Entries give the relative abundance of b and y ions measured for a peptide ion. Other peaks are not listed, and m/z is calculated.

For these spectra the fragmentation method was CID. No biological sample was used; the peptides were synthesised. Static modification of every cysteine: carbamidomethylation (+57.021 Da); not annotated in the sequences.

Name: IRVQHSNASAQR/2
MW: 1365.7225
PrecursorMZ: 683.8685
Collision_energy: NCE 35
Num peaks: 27
270.192 28 b2
303.178 20 y2
361.209 6 b6^2
367.183 12 y7^2
369.261 24 b3
374.215 25 y3
418.230 23 b7^2
435.712 20 y8^2
453.749 29 b8^2
461.247 19 y4
497.265 91 b9^2
497.319 91 b4
532.284 58 y5
549.276 26 y10^2
596.813 92 b11^2
627.327 47 y11^2
634.378 100 b5
646.327 47 y6
733.359 71 y7
835.453 32 b7
870.418 100 y8
906.490 35 b8
993.522 8 b9
998.476 44 y9
1064.560 74 b10
1097.545 35 y10
1192.618 97 b11

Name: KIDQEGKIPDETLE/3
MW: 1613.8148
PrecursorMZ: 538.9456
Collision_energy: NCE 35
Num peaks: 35
179.110 1 b3^2
242.186 1 b2
243.140 2 b4^2
261.145 5 y2
307.661 1 b5^2
336.172 1 b6^2
357.213 1 b3
362.192 1 y3
400.219 2 b7^2
456.761 5 b8^2
472.750 1 y8^2
485.272 1 b4
491.235 1 y4
501.261 1 y9^2
505.287 1 b9^2
562.801 1 b10^2
565.782 1 y10^2
614.314 1 b5
627.322 6 b11^2
629.812 1 y11^2
671.336 4 b6
677.846 34 b12^2
687.325 3 y12^2
703.314 4 y6
734.388 100 b13^2
799.431 1 b7
816.399 1 y7
912.515 1 b8
944.494 1 y8
1001.515 1 y9
1009.568 1 b9
1124.595 1 b10
1130.558 1 y10
1253.637 1 b11
1354.685 1 b12

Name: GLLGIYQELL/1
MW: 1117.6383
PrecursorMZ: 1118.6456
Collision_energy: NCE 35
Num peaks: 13
341.218 1 b4
374.229 1 y3
454.302 3 b5
502.287 3 y4
617.366 6 b6
665.350 8 y5
745.424 8 b7
778.435 1 y6
835.456 3 y7
874.467 53 b8
948.540 9 y8
987.551 100 b9
1061.624 1 y9

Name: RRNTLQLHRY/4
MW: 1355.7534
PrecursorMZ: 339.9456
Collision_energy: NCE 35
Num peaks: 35
143.089 1 b3^3
157.108 5 b2^2
159.085 1 y3^3
176.772 4 b4^3
182.081 5 y1
214.130 6 b3^2
214.466 6 b5^3
238.124 27 y3^2
257.152 2 b6^3
264.654 12 b4^2
277.161 2 y6^3
294.666 33 y4^2
294.847 33 b7^3
310.843 2 y7^3
313.210 6 b2
321.196 55 b5^2
338.182 1 y2
340.533 1 b8^3
348.858 1 y8^3
358.696 2 y5^2
385.225 100 b6^2
400.891 1 y9^3
415.238 3 y6^2
441.767 30 b7^2
465.761 4 y7^2
475.241 64 y3
510.297 5 b8^2
522.783 2 y8^2
528.300 1 b4
588.325 14 y4
588.347 14 b9^2
641.384 1 b5
716.384 2 y5
769.443 1 b6
829.468 1 y6

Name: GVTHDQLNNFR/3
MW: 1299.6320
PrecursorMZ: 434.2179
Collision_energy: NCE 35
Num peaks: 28
157.097 5 b2
161.597 1 y2^2
175.119 3 y1
198.106 1 b4^2
218.619 1 y3^2
255.619 1 b5^2
258.145 1 b3
275.640 8 y4^2
319.648 3 b6^2
322.187 9 y2
376.190 21 b7^2
395.204 1 b4
396.212 3 y6^2
436.230 2 y3
453.725 1 y7^2
490.233 3 b9^2
510.231 2 b5
522.255 3 y8^2
550.273 51 y4
572.778 100 y9^2
622.313 1 y10^2
638.289 10 b6
663.357 4 y5
751.373 5 b7
791.416 1 y6
865.416 1 b8
906.443 1 y7
979.459 1 b9

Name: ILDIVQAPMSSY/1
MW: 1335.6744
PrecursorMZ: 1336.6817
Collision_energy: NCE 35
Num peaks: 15
455.286 1 b4
487.186 1 y4
554.355 3 b5
584.238 37 y5
655.276 34 y6
682.413 8 b6
753.451 100 b7
783.334 24 y7
850.503 3 b8
882.403 10 y8
981.544 13 b9
995.487 3 y9
1068.576 22 b10
1110.514 3 y10
1155.608 36 b11

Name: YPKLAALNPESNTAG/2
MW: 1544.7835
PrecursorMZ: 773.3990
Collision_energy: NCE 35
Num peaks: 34
248.124 1 y3
261.123 1 b2
362.167 1 y4
379.234 1 b7^2
389.218 4 b3
436.255 1 b8^2
449.199 3 y5
502.302 8 b4
549.303 2 b10^2
573.340 23 b5
578.242 4 y6
592.819 1 b11^2
643.341 12 y13^2
644.377 23 b6
649.841 6 b12^2
675.294 91 y7
691.867 34 y14^2
700.364 34 b13^2
735.883 63 b14^2
757.461 70 b7
789.337 25 y8
871.504 100 b8
902.421 7 y9
968.556 3 b9
973.458 16 y10
1044.496 7 y11
1097.599 20 b10
1157.580 6 y12
1184.631 10 b11
1285.675 3 y13
1298.674 7 b12
1382.727 1 y14
1399.722 1 b13
1470.759 1 b14

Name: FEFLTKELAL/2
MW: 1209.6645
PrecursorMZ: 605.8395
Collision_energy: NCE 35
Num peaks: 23
203.139 17 y2
277.118 55 b2
287.184 1 y5^2
316.223 3 y3
383.710 1 b6^2
394.250 1 y7^2
424.187 34 b3
445.266 6 y4
448.232 2 b7^2
467.784 6 y8^2
504.774 11 b8^2
537.271 27 b4
540.292 74 b9^2
573.361 29 y5
638.318 21 b5
674.408 65 y6
766.413 7 b6
787.492 38 y7
895.456 12 b7
934.561 100 y8
1008.540 61 b8
1063.603 1 y9
1079.577 57 b9